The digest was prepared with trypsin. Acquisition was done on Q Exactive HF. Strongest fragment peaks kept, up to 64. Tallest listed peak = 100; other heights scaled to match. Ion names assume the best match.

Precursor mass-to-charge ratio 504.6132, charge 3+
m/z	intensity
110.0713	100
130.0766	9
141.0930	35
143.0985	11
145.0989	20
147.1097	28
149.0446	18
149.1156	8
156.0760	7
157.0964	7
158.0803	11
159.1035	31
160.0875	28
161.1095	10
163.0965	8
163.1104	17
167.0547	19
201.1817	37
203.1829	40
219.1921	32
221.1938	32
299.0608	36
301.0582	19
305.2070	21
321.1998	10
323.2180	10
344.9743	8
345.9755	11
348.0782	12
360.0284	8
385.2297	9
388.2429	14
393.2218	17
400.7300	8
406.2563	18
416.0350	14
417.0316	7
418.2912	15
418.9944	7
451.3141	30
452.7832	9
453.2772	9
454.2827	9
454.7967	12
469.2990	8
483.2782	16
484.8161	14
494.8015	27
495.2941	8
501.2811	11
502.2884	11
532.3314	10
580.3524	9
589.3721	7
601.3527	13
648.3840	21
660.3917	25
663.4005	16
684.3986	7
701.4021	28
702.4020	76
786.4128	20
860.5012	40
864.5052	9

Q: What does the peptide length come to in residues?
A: 7 residues long.

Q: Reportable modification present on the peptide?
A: Yes, specifically an iTRAQ 8-plex tag on the N-terminus, oxidation on M5 and an iTRAQ 8-plex tag on K7.

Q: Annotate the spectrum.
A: 451.31 (y1 +K[iTRAQ8plex]); 580.35 (y2 +E); 406.26 (b1 +[iTRAQ8plex]-T); 648.38 (b3 +IE); 393.22 (b4++ +H); 483.28 (parent-CH4SO+++); 110.07 (Imm-H); 305.21 (intact tag)

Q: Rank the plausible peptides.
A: [iTRAQ8plex]-TIEHM[Oxidation]EK[iTRAQ8plex]
Estimated probability: 95%

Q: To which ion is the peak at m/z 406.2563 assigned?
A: That's b1 at m/z 406.2563, in other words the first residue (T), charge 1+.

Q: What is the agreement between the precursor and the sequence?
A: The calculated m/z equals 504.6164; accordingly, the error equals -6.4 ppm.

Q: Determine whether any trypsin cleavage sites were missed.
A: Count: 0.

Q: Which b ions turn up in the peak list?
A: b1, b3 and b4.